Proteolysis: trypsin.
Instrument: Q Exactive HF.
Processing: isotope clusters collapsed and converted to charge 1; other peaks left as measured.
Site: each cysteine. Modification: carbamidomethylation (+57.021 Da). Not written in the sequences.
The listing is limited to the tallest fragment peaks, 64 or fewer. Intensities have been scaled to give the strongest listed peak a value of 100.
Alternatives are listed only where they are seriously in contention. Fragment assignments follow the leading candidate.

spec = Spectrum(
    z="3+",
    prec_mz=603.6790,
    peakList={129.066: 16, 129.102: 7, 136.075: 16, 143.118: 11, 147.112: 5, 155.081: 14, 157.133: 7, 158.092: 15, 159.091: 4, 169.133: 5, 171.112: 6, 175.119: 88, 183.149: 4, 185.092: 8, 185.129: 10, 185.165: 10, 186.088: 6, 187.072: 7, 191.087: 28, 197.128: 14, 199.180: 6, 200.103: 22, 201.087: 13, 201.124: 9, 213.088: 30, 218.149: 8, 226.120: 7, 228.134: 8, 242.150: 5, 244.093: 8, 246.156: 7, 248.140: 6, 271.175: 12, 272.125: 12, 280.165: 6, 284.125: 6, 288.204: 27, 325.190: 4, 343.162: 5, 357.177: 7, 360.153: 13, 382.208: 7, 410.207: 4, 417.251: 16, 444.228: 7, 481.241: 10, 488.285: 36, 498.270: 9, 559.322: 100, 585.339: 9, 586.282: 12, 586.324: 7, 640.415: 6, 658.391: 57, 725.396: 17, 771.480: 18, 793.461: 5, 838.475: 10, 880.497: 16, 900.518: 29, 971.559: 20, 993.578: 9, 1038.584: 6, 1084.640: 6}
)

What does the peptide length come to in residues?
18 amino acid residues.

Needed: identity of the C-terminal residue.
Arginine [R].

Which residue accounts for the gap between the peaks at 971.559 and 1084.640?
Here the gap is 113.081, a match for leucine or isoleucine (L/I) with its residue mass of 113.084.

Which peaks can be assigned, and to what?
[(175.12, "y1"), (288.20, "y2"), (417.25, "y3"), (488.29, "y4"), (559.32, "y5"), (280.17, "y5(2+)"), (658.39, "y6"), (771.48, "y7"), (900.52, "y8"), (971.56, "y9"), (1084.64, "y10"), (129.07, "b2"), (200.10, "b3"), (498.27, "b6"), (725.40, "b8"), (838.48, "b9"), (158.09, "y1-NH3"), (271.18, "y2-NH3"), (410.21, "b5-NH3"), (481.24, "b6-NH3"), (143.12, "int AV-CO"), (157.13, "int AL-CO"), (171.11, "int AV"), (185.13, "int AL"), (186.09, "int NA"), (201.09, "int AE"), (228.13, "int LN"), (242.15, "int QI"), (272.13, "int AAE")]

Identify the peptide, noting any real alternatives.
- GAALNAVQIAELVAAELR	99%